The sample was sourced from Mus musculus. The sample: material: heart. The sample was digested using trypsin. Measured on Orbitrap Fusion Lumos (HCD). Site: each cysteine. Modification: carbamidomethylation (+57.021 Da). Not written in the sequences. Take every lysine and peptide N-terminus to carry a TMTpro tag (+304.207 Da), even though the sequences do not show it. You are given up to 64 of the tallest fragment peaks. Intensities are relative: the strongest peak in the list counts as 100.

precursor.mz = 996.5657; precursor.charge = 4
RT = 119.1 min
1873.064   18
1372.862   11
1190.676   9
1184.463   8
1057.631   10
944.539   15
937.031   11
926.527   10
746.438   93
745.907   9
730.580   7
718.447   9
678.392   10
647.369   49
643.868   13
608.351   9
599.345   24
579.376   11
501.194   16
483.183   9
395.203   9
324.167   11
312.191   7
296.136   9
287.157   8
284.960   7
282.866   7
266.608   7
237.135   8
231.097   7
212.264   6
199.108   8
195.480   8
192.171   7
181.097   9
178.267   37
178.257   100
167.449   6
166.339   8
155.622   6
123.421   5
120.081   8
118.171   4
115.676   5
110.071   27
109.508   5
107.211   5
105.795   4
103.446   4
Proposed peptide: QVDVPTLTGAFGILASHVPTLQVLRPGLVVVHTED - uncertain
Matched peaks:
501.194	y4
1873.064	y17
937.031	y17^2
1190.676	y22^2
647.369	b3
746.438	b4
944.539	b6
1057.631	b7
483.183	y4-18
926.527	b6-18
718.447	a4
296.136	int(ASH)
312.191	int(PTL)
324.167	int(SHV)
395.203	int(ASHV)
110.071	imm(H)
120.081	imm(F)